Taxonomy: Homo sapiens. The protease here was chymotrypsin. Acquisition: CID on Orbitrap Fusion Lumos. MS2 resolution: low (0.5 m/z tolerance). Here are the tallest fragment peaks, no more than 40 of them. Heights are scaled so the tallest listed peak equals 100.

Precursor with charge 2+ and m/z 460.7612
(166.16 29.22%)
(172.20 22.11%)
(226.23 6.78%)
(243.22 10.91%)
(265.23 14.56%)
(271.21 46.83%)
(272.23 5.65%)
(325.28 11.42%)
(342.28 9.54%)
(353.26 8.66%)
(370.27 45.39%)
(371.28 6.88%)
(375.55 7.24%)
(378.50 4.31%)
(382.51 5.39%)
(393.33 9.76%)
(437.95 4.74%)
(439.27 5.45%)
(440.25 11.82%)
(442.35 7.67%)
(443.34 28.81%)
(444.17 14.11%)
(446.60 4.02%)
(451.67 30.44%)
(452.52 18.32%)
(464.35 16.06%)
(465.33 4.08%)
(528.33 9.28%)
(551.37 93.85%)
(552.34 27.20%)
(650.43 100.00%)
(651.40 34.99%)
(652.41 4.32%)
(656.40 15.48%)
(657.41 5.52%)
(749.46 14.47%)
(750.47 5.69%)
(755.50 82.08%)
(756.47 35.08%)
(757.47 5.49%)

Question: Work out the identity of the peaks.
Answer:
- 166.16: y1
- 172.20: b2
- 243.22: a3
- 265.23: y2
- 271.21: b3
- 342.28: a4
- 353.26: b4-NH3
- 370.27: b4
- 371.28: b4 isotope
- 393.33: y3
- 439.27: b5-H2O
- 440.25: b5-NH3
- 451.67: p-H2O²⁺
- 464.35: y4
- 465.33: y4 isotope
- 528.33: b6
- 551.37: y5
- 552.34: y5 isotope
- 650.43: y6
- 651.40: y6 isotope
- 656.40: b7
- 657.41: b7 isotope
- 749.46: y7
- 750.47: y7 isotope
- 755.50: b8
- 756.47: b8 isotope

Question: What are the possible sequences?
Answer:
1. GNVVSAKVF (prob. 99%)

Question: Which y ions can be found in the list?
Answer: y1, y2, y3, y4, y5, y6 and y7.